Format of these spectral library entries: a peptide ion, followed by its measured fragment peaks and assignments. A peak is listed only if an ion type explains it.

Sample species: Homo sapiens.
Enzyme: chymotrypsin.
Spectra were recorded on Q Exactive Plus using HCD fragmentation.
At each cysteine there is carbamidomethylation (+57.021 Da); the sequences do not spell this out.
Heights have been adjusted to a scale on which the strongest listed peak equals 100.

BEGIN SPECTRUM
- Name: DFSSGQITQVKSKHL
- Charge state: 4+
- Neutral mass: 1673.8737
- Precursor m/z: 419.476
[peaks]
235.107|100 <a2>
120.081|87 <F immonium>
470.784|84 <y8++>
110.072|66 <H immonium>
263.102|38 <b2>
527.324|37 <y9++>
269.161|36 <y2>
132.102|24 <y1>
612.382|20 <y5>
147.076|19 <internal SS-CO>
230.113|18 <internal TQ>
101.071|17 <Q immonium>
582.837|16 <y10-NH3++>
711.457|16 <y6>
175.073|16 <internal SS>
197.128|16 <internal IT-H2O>
411.252|15 <y7-H2O++>
611.353|14 <y11-NH3++>
186.087|14 <internal GQ>
332.125|12 <b3-H2O>
411.748|12 <y7-NH3++>
397.256|11 <y3>
484.287|11 <y4>
215.139|9 <internal IT>
END SPECTRUM
Confidence in the match: confident, 99%